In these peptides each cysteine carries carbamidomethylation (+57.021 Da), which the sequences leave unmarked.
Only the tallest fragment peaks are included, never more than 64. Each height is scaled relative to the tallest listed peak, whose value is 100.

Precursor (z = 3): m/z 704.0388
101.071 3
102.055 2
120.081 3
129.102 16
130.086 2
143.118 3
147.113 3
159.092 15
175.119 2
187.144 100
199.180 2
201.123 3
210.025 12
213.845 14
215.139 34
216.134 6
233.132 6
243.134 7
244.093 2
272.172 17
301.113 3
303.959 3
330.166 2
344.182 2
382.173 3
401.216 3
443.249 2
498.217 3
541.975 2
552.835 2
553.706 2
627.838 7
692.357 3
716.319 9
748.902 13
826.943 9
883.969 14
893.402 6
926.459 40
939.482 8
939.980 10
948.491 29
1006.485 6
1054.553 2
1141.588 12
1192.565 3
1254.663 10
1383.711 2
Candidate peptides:
- TLENGVLELSKPLGEEEPR | 0.99
Modifications: none | Elemental formula: C91H152N24O33 | Calculated mass: 2109.0954 Da | Error: -0.4 ppm | Intensity explained: 77% | Bonds covered: 13 of 18 | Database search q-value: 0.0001 | Observed mass: 2109.095 Da | Order taken from the database: T1-L2, G5-V6, P12-L13, G14-E16
Labelled peaks:
* 187.144 = a2
* 926.459 = y8
* 215.139 = b2
* 948.491 = y17²⁺
* 272.172 = y2
* 883.969 = y16²⁺
* 748.902 = y13²⁺
* 1141.588 = y10
* 1254.663 = y11
* 939.980 = y17-NH3²⁺
* 716.319 = y6
* 826.943 = y15²⁺
* 939.482 = y17-H2O²⁺
* 627.838 = y11²⁺
* 243.134 = internal LE
* 216.134 = internal SK
* 692.357 = y12²⁺
* 201.123 = internal LS
* 498.217 = b5-NH3
* 401.216 = y3
* 301.113 = internal ENG
* 1383.711 = y12
* 102.055 = Imm-E
* 175.119 = y1
* 330.166 = internal ELS
* 443.249 = internal LELS
* 1054.553 = y9
* 244.093 = internal EN
* 344.182 = b3

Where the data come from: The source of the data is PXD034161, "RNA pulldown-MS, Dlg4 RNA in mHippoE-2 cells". This one is from Mus musculus. Sample details: strain: mHippoE-2; material: hippocampal cell line lysate; extract: RNA pulldown, streptavidin-agarose, biotin elution. For digestion, trypsin was used. Which instrument? Q Exactive HF.